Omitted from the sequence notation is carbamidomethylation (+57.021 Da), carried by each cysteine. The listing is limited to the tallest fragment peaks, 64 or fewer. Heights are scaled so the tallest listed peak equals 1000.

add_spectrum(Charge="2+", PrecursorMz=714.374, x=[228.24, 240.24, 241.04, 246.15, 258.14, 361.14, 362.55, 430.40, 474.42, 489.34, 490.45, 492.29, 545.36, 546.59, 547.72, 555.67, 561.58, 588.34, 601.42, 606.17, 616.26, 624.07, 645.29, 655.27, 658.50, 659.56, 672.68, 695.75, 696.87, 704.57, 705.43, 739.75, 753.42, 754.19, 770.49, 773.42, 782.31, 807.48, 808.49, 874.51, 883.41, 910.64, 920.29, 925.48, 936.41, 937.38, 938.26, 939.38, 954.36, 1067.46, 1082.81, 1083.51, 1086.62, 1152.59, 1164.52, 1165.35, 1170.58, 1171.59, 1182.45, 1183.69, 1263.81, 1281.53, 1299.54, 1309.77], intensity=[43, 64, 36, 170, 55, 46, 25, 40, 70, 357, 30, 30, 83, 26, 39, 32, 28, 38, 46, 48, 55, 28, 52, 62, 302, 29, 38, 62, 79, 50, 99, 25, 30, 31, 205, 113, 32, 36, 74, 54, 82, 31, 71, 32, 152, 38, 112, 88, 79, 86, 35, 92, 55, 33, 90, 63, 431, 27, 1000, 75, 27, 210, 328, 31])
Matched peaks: y2 = 246.15, y3 = 361.14, y5 = 545.36, y6 = 658.50, y7 = 773.42, y9 = 1083.51, y10 = 1170.58, y11 = 1299.54, b2 = 258.14, b4 = 492.29, b5 = 655.27, b6 = 770.49, b7 = 883.41, b8 = 954.36, b9 = 1067.46, b10 = 1182.45, b11 = 1281.53, y2-H2O = 228.24, y10-H2O = 1152.59, b2-H2O = 240.24, b6-NH3 = 753.42, b10-H2O = 1164.52, y8 or b8-H2O = 936.41, precursor-H2O++ = 705.43, y6 M+1 = 659.56, b10-H2O M+1 = 1165.35, y10 M+1 = 1171.59
Likeliest peptide: KESFYDLALDVK
ID confidence: 99%
Modifications: none | Monoisotopic mass: 1426.7344 Da | Share of listed intensity explained: 66% | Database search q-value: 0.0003 | Precursor neutral mass: 1426.733 Da | Residues the ladder does not order: none

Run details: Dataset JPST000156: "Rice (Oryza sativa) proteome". Sample from Oryza sativa. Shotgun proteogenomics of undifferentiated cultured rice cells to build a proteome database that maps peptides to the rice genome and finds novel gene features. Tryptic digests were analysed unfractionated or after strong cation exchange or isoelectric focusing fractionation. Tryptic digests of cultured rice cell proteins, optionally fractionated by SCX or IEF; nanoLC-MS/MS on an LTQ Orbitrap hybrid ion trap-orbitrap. Experimental condition: material: undifferentiated cultured cells; extract: tryptic digest. The proteins were cleaved with trypsin. Which instrument? LTQ Orbitrap. Fragment tolerance: 0.5 m/z.